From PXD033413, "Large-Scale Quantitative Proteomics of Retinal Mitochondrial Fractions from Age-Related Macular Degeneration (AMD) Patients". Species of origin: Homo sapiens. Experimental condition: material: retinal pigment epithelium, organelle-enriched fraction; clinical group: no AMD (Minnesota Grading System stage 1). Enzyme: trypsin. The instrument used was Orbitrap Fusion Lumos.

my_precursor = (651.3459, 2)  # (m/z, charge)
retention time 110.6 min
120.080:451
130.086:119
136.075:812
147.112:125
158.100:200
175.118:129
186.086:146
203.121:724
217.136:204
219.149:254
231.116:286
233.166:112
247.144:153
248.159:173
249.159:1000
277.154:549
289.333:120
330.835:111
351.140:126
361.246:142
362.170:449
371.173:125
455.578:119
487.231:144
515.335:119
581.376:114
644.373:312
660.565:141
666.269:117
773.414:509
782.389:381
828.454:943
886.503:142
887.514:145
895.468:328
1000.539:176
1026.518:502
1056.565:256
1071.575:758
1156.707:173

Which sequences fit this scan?
MVANIEEVLQR
Match confidence: 0.99

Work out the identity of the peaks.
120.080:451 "?"
130.086:119 "?"
136.075:812 "?"
147.112:125 "?"
158.100:200 "?"
175.118:129 "y1"
186.086:146 "?"
203.121:724 "a2"
217.136:204 "?"
219.149:254 "?"
231.116:286 "b2"
233.166:112 "?"
247.144:153 "?"
248.159:173 "?"
249.159:1000 "?"
277.154:549 "?"
289.333:120 "?"
330.835:111 "?"
351.140:126 "?"
361.246:142 "?"
362.170:449 "?"
371.173:125 "?"
455.578:119 "?"
487.231:144 "?"
515.335:119 "y4"
581.376:114 "?"
644.373:312 "y5"
660.565:141 "?"
666.269:117 "?"
773.414:509 "y6"
782.389:381 "?"
828.454:943 "?"
886.503:142 "y7"
887.514:145 "y7 iso1"
895.468:328 "?"
1000.539:176 "y8"
1026.518:502 "?"
1056.565:256 "?"
1071.575:758 "y9"
1156.707:173 "?"

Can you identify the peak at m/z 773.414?
The peak at m/z 773.414 is y6: the last 6 residues (EEVLQR), charge 1+.

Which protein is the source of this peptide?
Vesicle-trafficking protein SEC22b (SEC22B, O75396), residues 149 to 159.